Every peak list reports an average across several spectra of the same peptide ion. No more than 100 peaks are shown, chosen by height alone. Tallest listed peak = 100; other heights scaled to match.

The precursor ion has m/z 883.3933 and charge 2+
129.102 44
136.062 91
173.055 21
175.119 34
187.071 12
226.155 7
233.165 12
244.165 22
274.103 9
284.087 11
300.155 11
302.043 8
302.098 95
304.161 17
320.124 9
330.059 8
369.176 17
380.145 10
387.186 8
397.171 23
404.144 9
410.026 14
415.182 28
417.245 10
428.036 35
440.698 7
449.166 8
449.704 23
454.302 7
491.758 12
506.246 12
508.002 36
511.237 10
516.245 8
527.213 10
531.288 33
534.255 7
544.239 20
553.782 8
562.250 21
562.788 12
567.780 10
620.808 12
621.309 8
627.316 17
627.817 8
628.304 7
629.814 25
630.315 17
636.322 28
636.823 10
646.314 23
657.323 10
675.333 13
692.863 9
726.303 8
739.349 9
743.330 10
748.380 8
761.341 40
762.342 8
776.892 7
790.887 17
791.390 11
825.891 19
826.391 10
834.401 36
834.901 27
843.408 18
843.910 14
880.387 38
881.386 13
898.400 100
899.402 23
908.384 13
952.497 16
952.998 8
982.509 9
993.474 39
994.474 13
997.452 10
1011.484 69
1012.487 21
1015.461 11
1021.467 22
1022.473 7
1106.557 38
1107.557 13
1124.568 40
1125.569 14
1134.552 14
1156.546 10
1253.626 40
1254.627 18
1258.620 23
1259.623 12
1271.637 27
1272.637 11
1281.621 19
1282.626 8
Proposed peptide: DGE[+79.9663]IFLLHDDNLER (high, 99%)
Mods: phosphorylation on E3
Formula: C73H113N20O29P
Bonds covered: 12 of 13
Order taken from the database: D1-G2
Peaks accounted for: 173.06 is b(2), 175.12 is y(1), 304.16 is y(2), 417.25 is y(3), 440.70 is y(7)-H2O^2+, 449.70 is y(7)^2+, 506.25 is y(8)^2+, 531.29 is y(4), 553.78 is y(9)-H2O^2+, 562.79 is y(9)^2+, 627.32 is y(10)-H2O^2+, 627.82 is y(10)-H2O^2+ M+1, 628.30 is y(5)-H2O, 636.32 is y(10)^2+, 636.82 is y(10)^2+ M+1, 646.31 is y(5), 692.86 is y(11)^2+, 743.33 is y(6)-H2O, 761.34 is y(6), 762.34 is y(6) M+1, 834.40 is parent-H3PO4^2+, 834.90 is parent-H3PO4^2+ M+1, 880.39 is y(7)-H2O, 881.39 is y(7)-H2O M+1, 898.40 is y(7), 899.40 is y(7) M+1, 993.47 is y(8)-H2O, 994.47 is y(8)-H2O M+1, 1011.48 is y(8), 1012.49 is y(8) M+1, 1106.56 is y(9)-H2O, 1107.56 is y(9)-H2O M+1, 1124.57 is y(9), 1125.57 is y(9) M+1, 1253.63 is y(10)-H2O, 1254.63 is y(10)-H2O M+1, 1271.64 is y(10), 1272.64 is y(10) M+1

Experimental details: The sample under study is from Escherichia coli. The method of fragmentation was HCD.